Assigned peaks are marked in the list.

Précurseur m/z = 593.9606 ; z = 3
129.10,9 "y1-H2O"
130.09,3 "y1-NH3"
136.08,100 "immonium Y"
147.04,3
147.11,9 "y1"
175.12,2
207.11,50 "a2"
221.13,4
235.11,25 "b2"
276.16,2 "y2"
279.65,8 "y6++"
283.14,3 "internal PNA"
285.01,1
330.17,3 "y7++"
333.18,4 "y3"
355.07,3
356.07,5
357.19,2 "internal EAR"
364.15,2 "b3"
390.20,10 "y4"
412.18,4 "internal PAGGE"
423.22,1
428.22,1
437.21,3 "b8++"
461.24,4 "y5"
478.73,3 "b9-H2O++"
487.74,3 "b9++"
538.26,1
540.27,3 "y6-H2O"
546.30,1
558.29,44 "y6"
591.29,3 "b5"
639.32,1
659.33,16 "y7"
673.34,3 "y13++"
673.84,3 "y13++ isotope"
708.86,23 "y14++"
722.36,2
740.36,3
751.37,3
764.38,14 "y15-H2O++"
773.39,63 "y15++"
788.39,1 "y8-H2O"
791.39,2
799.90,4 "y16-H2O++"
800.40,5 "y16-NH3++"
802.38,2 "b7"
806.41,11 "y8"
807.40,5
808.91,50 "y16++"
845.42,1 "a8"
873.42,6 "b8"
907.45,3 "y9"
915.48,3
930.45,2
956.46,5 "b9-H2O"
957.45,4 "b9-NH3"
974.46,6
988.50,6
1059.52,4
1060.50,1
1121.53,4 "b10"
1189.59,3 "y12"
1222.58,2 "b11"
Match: YAEARPNATFTPAGGEK
Probability: 0.99
Modified residues: none; Intensity explained: 89%; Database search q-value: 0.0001; Residues whose order the peaks leave open: P6-N7

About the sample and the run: The peptides come from proteins digested with trypsin.